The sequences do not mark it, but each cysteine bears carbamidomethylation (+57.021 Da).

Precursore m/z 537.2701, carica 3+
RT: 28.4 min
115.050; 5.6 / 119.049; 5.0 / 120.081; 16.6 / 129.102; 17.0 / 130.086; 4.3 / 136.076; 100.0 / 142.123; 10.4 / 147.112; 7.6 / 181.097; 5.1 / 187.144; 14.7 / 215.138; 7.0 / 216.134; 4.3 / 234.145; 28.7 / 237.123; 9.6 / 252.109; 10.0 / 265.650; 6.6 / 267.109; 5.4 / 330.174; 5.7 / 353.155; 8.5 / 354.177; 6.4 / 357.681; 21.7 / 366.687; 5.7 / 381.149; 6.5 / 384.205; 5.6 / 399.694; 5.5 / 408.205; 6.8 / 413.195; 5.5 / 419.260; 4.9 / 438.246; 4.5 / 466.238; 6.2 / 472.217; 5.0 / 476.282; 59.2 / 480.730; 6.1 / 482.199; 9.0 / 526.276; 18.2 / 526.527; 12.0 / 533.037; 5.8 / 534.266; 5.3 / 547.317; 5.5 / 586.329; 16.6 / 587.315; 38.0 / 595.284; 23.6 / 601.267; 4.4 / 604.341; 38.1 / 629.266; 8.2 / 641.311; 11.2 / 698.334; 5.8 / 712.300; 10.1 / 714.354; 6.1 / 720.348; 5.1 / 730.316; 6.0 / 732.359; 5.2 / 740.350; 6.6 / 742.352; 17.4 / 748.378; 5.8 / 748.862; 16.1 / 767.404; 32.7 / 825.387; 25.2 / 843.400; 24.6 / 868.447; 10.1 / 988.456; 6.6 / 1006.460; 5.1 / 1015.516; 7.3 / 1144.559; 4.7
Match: LTNHEFTYQK[+114.0429]SK
Probability correct: 0.99
Mods: a diglycine remnant of ubiquitin on K10 | Error: -0.7 ppm | Bond coverage: 11 of 11 | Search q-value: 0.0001 | Organism: Mus musculus | Neutral mass: 1608.788 Da
Fragment ions: Y immonium = 136.076 | y3+ = 476.282 | y4+ = 604.341 | y4-NH3+ = 587.315 | y5+ = 767.404 | y2+ = 234.145 | b7-H2O+ = 825.387 | b7+ = 843.400 | b5+ = 595.284 | b6+ = 742.352 | y1-H2O+ = 129.102 | y4-H2O+ = 586.329 | F immonium = 120.081 | y11++ = 748.862 | a2+ = 187.144 | y9++ = 641.311 | y6+ = 868.447 | int NH = 252.109 | int TNHE = 482.199 | int TNH = 353.155 | y1+ = 147.112 | y7+ = 1015.516 | b2+ = 215.138 | b8-H2O+ = 988.456 | y11-NH3++ = 740.350 | int NHE = 381.149 | b4+ = 466.238 | a6+ = 714.354 | y10++ = 698.334 | int K[+114.0429]S = 330.174 | y5++ = 384.205 | b7-H2O++ = 413.195 | int HE = 267.109 | int YQK[+114.0429] = 534.266 | b8+ = 1006.460 | y8+ = 1144.559 | a4+ = 438.246 | y1-NH3+ = 130.086 | y2-H2O+ = 216.134

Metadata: This one is from Mus musculus. The study profiles protein ubiquitination in mouse macrophages polarized by different stimuli. Macrophages treated with PBS (control), LPS (pro-inflammatory) or IL-4 (alternative stimulation) were subjected to ubiquitin-remnant (K-ε-GG) peptide enrichment and label-free LC-MS/MS, one run per condition. Recorded for this sample: material: macrophages; treatment: vehicle (PBS); extract: K-ε-GG ubiquitin remnant peptide enrichment. Protein digestion was performed with trypsin. Instrument = Q Exactive; fragmentation = HCD.